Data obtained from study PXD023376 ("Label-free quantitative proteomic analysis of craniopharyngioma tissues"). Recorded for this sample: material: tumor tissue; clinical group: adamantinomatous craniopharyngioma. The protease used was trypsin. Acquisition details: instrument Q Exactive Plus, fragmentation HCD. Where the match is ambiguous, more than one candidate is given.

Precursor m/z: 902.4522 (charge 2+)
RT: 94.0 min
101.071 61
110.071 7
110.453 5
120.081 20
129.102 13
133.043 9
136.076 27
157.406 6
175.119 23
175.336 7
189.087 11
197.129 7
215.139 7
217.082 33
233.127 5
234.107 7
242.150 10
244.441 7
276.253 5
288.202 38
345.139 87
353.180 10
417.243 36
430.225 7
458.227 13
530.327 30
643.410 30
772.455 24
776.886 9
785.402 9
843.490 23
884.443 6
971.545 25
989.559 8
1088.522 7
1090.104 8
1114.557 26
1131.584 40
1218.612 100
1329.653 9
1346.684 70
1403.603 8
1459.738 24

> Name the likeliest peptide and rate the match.
1. SEQLQSC[+57.0215]QAEIIELR (99%)

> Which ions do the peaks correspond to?
101.071,immonium Q
133.043,immonium C(cam)
175.119,y1
189.087,a2
217.082,b2
242.150,internal-QL
288.202,y2
345.139,b3
417.243,y3
458.227,b4
530.327,y4
643.410,y5
772.455,y6
785.402,y13-H2O^2+
843.490,y7
971.545,y8
1114.557,y9-NH3
1131.584,y9
1218.612,y10
1329.653,y11-NH3
1346.684,y11
1459.738,y12